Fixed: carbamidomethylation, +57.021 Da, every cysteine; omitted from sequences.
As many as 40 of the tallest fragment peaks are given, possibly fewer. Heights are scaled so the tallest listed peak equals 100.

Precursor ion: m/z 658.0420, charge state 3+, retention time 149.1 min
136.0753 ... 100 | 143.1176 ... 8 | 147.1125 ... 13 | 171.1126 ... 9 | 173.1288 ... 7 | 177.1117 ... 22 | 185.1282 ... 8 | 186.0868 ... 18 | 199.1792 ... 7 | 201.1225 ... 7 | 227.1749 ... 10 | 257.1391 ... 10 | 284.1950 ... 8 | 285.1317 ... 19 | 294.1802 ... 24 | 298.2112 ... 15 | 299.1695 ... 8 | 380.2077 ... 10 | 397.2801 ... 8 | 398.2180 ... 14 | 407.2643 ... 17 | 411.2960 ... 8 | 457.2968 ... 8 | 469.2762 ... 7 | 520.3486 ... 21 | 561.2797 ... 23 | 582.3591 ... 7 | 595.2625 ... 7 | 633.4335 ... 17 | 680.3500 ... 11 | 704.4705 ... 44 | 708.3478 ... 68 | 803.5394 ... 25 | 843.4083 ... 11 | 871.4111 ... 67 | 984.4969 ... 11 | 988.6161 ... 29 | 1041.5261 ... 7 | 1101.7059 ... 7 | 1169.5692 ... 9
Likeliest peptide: HFIYFYLGQVAILLFK (confident)
Molecular formula: C102H146N20O20 | Calculated monoisotopic mass: 1971.1022 Da | Mass error: +1.0 ppm | Explained intensity: 90% | Bonds covered: 14 of 15 | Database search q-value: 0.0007 | Precursor neutral mass: 1971.104 Da | Residues whose order the peaks leave open: H1-F2
Labelled peaks: 136.0753 (imm Y), 143.1176 (internal LG-28), 147.1125 (y_1), 171.1126 (internal LG), 185.1282 (internal AI), 186.0868 (internal GQ), 199.1792 (internal IL-28), 227.1749 (internal IL), 257.1391 (a_2), 284.1950 (internal VAI), 285.1317 (b_2), 294.1802 (y_2), 298.2112 (internal AIL), 299.1695 (internal LGQ), 380.2077 (b_3-18), 397.2801 (internal VAIL), 398.2180 (b_3), 407.2643 (y_3), 411.2960 (internal AILL), 520.3486 (y_4), 561.2797 (b_4), 633.4335 (y_5), 680.3500 (a_5), 704.4705 (y_6), 708.3478 (b_5), 803.5394 (y_7), 871.4111 (b_6), 984.4969 (b_7), 988.6161 (y_9), 1041.5261 (b_8), 1101.7059 (y_10), 1169.5692 (b_9)

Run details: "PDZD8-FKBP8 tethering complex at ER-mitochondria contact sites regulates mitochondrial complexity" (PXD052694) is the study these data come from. This sample is of Mus musculus origin. Enzymatic digestion was performed using trypsin. Spectrometer: Q Exactive.